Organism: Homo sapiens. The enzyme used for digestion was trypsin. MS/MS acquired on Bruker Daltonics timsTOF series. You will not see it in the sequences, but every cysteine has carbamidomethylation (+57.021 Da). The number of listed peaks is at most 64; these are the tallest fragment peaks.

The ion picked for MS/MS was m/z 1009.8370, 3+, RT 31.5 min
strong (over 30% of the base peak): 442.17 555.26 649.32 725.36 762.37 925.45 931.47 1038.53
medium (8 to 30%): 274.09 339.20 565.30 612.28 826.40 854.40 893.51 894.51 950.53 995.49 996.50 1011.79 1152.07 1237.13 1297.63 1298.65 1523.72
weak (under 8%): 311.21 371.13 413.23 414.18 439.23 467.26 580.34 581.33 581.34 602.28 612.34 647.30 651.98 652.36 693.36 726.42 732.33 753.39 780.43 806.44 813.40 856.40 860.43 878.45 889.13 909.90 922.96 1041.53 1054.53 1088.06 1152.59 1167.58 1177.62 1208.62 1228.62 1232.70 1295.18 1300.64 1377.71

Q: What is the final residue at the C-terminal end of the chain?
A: Lysine, K.

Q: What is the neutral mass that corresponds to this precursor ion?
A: Neutral mass = 3 × (m/z − 1.00728) = 3026.489 Da.

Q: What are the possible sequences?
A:
- [+42.0106]-ACPALGLEALQPLQPEPPPEPAFSEAQK | 99%

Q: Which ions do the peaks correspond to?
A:
274.09 b2
339.20 int(LQP)
371.13 b3
414.18 a4
439.23 y8++
442.17 b4
467.26 int(QPLQ)
555.26 b5
565.30 int(PLQPE)
581.33 int(PALGLE)
612.28 b6
647.30 int(PEPPPE)
649.32 y12++
725.36 b7
762.37 y14++
826.40 y15++
854.40 b8
922.96 y17-NH3++
925.45 b9
931.47 y17++
995.49 y18++
1038.53 b10
1152.07 y21++
1208.62 y22++
1228.62 y23-NH3++
1237.13 y23++
1297.63 y12
1298.65 y12 M+1
1377.71 y26++
1523.72 y14

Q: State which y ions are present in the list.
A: y8, y12, y14, y15, y17, y18, y21, y22, y23 and y26.

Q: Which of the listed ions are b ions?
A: b2, b3, b4, b5, b6, b7, b8, b9 and b10.

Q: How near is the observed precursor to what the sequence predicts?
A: The m/z should be 1009.8426 in theory, so the error is -5.5 ppm.

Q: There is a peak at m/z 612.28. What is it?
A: m/z 612.28: b6, the first 6 residues (ACPALG), charge 1+.